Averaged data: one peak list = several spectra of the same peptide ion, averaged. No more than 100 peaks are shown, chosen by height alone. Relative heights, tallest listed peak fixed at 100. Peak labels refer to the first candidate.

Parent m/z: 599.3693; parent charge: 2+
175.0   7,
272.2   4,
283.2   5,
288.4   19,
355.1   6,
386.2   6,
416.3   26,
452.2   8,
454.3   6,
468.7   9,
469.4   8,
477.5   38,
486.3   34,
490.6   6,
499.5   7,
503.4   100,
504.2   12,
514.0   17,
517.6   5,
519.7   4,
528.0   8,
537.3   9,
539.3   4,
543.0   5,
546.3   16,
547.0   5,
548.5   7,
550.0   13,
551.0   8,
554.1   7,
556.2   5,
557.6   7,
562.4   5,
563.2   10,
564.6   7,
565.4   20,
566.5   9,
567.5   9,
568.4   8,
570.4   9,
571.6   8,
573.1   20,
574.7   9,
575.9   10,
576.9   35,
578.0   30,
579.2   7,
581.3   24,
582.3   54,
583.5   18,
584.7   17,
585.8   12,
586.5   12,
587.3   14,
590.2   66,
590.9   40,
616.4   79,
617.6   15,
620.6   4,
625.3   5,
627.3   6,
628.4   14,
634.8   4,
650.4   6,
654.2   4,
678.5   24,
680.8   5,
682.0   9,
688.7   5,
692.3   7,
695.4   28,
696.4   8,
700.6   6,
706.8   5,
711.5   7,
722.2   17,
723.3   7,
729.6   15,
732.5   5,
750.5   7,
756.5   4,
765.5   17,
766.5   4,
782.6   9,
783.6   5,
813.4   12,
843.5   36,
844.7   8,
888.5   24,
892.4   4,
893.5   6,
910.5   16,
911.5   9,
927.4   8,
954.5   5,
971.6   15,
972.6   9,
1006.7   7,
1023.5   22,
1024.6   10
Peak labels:
- y(3), 416.3
- b(4)-NH3, 452.2
- b(4), 469.4
- y(8)^2 or y(4)-NH3, 486.3
- y(4), 503.4
- y(4) M+1, 504.2
- b(5)-NH3, 565.4
- b(5)-NH3 M+1, 566.5
- b(5), 582.3
- p-H2O^2, 590.2
- y(5), 616.4
- y(5) M+1, 617.6
- b(6)-NH3, 678.5
- b(6), 695.4
- b(6) M+1, 696.4
- y(6)-H2O, 711.5
- y(6), 729.6
- b(7)-NH3, 765.5
- b(7)-NH3 M+1, 766.5
- b(7), 782.6
- b(7) M+1, 783.6
- y(7), 843.5
- b(8)-NH3, 893.5
- b(8), 910.5
- b(8) M+1, 911.5
- y(8)-NH3, 954.5
- y(8), 971.6
- y(8) M+1, 972.6
- b(9), 1023.5
- b(9) M+1, 1024.6
Peptide: LLQNLLSQLR, probability 0.99
Theoretical neutral mass: 1196.7241 Da; Share of listed intensity explained: 48%; Source protein: Rho-GTPase-activating protein 8 (rga8, Q09697); Position in protein: 571-580; Species: Schizosaccharomyces pombe; Residues whose order the peaks leave open: none

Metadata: The sample is from Schizosaccharomyces pombe. Fragmentation | CID. Fragment tolerance: 0.5 m/z.